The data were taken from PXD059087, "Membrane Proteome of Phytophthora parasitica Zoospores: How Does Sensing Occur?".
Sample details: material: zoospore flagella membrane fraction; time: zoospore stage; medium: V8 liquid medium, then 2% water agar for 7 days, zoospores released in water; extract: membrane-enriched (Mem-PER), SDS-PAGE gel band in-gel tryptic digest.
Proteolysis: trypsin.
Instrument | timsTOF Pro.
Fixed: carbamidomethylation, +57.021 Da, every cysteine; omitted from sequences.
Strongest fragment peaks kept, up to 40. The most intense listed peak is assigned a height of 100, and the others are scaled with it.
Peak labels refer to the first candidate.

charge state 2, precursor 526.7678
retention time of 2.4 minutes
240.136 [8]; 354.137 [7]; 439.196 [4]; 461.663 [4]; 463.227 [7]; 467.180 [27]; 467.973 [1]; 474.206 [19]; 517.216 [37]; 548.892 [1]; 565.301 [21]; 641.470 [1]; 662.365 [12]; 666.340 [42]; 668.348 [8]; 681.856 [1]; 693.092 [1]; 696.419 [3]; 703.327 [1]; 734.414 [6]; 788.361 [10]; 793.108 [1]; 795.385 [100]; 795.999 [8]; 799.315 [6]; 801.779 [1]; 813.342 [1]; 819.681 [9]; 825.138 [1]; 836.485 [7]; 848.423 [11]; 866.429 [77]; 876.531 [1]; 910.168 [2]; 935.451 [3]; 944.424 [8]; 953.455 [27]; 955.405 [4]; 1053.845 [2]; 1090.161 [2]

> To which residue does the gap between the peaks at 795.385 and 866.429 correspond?
The distance between the peaks is 71.044, which fits the residue mass of alanine (A), 71.037.

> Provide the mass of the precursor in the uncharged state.
Applying (m/z − 1.00728) × 2 yields 1051.521 Da.

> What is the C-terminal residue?
Arginine, R.

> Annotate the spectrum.
565.30: y5, 666.34: y6 +T, 795.39: y7 +E, 866.43: y8 +A, 953.46: y9 +S, 848.42: y8-18, 935.45: y9-18, 240.14: b3-18

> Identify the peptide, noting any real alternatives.
VSAETSTTTR
Reliability: almost certain

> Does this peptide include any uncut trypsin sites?
No missed sites.

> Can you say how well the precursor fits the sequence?
The mass error is +6.2 ppm, as the calculated m/z is 526.7646.

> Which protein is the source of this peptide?
Bacterial Pleckstrin homology domain-containing protein (AM587_10009334, A0A0W8BVI7), residues 283 to 292 (shared; other genes: 3).